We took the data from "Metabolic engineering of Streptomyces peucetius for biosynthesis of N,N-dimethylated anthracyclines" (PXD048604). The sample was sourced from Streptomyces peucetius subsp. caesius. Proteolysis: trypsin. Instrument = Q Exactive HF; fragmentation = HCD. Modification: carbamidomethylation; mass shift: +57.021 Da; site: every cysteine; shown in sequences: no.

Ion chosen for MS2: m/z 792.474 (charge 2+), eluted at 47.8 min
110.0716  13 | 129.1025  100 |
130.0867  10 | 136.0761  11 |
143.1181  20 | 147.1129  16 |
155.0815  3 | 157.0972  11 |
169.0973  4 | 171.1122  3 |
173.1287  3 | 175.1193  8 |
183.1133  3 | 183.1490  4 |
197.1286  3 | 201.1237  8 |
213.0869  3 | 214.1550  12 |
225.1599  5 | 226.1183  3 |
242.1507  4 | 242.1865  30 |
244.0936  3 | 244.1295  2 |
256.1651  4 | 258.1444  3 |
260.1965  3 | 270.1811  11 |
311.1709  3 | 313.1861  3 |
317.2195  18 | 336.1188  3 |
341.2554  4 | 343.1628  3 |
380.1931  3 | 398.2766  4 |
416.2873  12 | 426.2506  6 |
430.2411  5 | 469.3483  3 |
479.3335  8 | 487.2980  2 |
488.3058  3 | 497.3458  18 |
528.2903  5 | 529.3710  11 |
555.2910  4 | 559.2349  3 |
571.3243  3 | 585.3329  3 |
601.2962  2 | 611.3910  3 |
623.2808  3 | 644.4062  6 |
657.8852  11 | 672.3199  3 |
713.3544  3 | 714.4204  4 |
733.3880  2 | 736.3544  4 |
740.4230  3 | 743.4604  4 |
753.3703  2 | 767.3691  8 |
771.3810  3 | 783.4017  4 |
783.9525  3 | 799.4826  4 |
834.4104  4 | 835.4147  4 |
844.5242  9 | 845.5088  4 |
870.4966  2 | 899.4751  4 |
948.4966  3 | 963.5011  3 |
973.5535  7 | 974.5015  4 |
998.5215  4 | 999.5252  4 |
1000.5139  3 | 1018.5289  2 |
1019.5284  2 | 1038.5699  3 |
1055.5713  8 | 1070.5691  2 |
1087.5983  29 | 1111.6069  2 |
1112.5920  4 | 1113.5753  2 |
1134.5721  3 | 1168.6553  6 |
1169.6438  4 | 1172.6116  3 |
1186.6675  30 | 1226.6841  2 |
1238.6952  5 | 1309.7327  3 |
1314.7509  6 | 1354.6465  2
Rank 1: GVLKVNETVDIVGIK (prob. 0.99)
Mods: none
Calculated monoisotopic mass: 1582.9294 Da
Share of listed intensity explained: 63%
Cleavages seen: 12 of 14
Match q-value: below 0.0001
Organism: Streptomyces peucetius
Order not fixed by the main ion series: G1-V2, V9-D10
Fragment assignments: a2 129.1025; y1-NH3 130.0867; internal GI-CO 143.1181; y1 147.1129; b2 157.0972; internal GI 171.1122; internal TV-CO 173.1287; internal TV-H2O 183.1133; internal TV 201.1237; a3 242.1865; internal NE 244.0936; y2 260.1965; b3 270.1811; y3 317.2195; internal VLK 341.2554; internal VNE 343.1628; b4 398.2766; y4 416.2873; a5 469.3483; b5-H2O 479.3335; b5 497.3458; b10^2 528.2903; y5 529.3710; b6 611.3910; y12^2 657.8852; y13^2 714.4204; b7 740.4230; y7 743.4604; precursor-NH3^2 783.9525; y9 973.5535; b10 1055.5713; y10-NH3 1070.5691; y10 1087.5983; b11 1168.6553; y11-NH3 1169.6438; y11 1186.6675; y12 1314.7509